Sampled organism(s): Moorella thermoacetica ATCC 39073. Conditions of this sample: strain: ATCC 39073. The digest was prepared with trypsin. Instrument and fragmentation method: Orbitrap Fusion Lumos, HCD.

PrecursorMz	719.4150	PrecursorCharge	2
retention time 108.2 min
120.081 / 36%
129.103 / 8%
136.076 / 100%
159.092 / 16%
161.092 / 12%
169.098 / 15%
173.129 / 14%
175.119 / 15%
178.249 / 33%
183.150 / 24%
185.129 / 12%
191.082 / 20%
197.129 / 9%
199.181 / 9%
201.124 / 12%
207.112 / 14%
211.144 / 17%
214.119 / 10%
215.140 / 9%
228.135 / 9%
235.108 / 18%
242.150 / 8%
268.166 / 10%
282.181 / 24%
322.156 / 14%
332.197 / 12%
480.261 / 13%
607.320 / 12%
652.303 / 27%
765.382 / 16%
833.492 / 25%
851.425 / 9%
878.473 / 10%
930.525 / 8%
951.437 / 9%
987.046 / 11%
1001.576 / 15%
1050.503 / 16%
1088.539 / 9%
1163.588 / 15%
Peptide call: LAFFIGALPALYAA
Match probability: 0.60
Alternatives: something unlisted (0.40)
Peak annotations:
120.081 / 36% <imm(F)>
129.103 / 8% <none>
136.076 / 100% <imm(Y)>
159.092 / 16% <none>
161.092 / 12% <y2>
169.098 / 15% <none>
173.129 / 14% <none>
175.119 / 15% <none>
178.249 / 33% <none>
183.150 / 24% <none>
185.129 / 12% <b2>
191.082 / 20% <none>
197.129 / 9% <none>
199.181 / 9% <none>
201.124 / 12% <none>
207.112 / 14% <none>
211.144 / 17% <none>
214.119 / 10% <none>
215.140 / 9% <none>
228.135 / 9% <none>
235.108 / 18% <none>
242.150 / 8% <int(IGA)>
268.166 / 10% <none>
282.181 / 24% <int(ALP)>
322.156 / 14% <none>
332.197 / 12% <b3>
480.261 / 13% <none>
607.320 / 12% <none>
652.303 / 27% <none>
765.382 / 16% <none>
833.492 / 25% <b8>
851.425 / 9% <none>
878.473 / 10% <none>
930.525 / 8% <none>
951.437 / 9% <none>
987.046 / 11% <none>
1001.576 / 15% <b10>
1050.503 / 16% <none>
1088.539 / 9% <none>
1163.588 / 15% <none>